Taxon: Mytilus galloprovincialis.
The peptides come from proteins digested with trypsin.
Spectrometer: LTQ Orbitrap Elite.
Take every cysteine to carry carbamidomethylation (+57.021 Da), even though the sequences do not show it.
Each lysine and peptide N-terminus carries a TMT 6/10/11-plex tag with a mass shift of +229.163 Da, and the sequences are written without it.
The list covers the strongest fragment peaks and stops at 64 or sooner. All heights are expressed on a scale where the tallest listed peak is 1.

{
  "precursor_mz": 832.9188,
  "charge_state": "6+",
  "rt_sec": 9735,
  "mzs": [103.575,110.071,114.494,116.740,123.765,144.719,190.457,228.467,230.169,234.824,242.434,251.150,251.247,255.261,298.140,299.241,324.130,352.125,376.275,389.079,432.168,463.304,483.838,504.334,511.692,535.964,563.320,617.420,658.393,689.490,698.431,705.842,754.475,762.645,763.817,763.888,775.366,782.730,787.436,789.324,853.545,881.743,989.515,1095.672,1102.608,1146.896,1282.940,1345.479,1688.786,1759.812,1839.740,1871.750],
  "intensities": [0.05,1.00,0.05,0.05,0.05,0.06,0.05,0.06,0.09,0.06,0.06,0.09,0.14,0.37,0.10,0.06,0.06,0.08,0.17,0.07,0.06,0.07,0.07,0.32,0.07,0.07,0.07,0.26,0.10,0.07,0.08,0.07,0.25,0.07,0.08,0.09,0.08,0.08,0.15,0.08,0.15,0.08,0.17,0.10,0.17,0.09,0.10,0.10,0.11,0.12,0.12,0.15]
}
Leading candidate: DSILEMALHVNDHDEMIIHADAEHLELGCASNSEIVHLQK
ID confidence: 90%
PTMs: only the fixed ones
Chemical formula: C208[13C]8H345N57[15N]2O70S3
Calculated mass: 4991.4621 Da
Matched intensity: 49%
Observed mass: 4991.469 Da
Residues the ladder does not order: D1-L4, M6-A7, H9-S33, E34-I35
Fragment assignments:
110.071	H immonium
230.169	intact tag
251.150	internal-LH
324.130	internal-HAD
376.275	y1
463.304	internal-IVHL
504.334	y2
617.420	y3
658.393	b4
754.475	y4
787.436	b5
853.545	y5
989.515	b7
1095.672	y7
1102.608	b8